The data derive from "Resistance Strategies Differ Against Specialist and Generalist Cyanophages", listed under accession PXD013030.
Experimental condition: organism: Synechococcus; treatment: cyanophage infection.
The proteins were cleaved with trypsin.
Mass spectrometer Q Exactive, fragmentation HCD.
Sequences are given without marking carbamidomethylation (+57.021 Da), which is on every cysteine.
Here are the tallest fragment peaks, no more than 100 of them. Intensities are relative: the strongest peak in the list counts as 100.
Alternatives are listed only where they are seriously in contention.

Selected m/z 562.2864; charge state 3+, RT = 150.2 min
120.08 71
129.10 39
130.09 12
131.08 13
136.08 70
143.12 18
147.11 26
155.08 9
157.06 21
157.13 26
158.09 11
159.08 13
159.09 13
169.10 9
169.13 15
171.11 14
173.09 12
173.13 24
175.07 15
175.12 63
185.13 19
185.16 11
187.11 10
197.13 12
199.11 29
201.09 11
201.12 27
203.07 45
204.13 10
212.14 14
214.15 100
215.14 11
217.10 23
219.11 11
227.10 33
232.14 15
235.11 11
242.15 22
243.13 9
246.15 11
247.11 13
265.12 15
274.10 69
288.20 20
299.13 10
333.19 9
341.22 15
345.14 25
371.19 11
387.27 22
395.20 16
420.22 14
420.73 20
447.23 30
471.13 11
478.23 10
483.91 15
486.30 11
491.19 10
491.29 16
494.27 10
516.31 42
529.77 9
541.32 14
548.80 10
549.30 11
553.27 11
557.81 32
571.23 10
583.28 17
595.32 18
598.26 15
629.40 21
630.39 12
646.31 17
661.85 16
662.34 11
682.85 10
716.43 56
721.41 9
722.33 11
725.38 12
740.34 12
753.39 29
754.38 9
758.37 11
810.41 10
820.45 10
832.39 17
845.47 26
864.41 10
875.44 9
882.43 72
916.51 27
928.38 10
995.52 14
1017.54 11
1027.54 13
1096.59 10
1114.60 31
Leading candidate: SDAAPEPTAESLEVIR [99%]
Mods: none
Chemical formula: C71H117N19O28
Theoretical neutral mass: 1683.8315 Da
Mass error: +3.5 ppm
Share of listed intensity explained: 29%
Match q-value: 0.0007
Residues the ladder does not order: S1-D2, P5-E6, P7-T8
Interpreted peaks:
158.09,y(1)-NH3
175.07,a(2)
175.12,y(1)
203.07,b(2)
274.10,b(3)
288.20,y(2)
345.14,b(4)
387.27,y(3)
516.31,y(4)
548.80,y(10)-H2O^2
549.30,y(10)-H2O^2 13C
557.81,y(10)^2
571.23,b(6)
629.40,y(5)
661.85,y(12)-H2O^2
662.34,y(12)-NH3^2
716.43,y(6)
845.47,y(7)
916.51,y(8)
1096.59,y(10)-H2O
1114.60,y(10)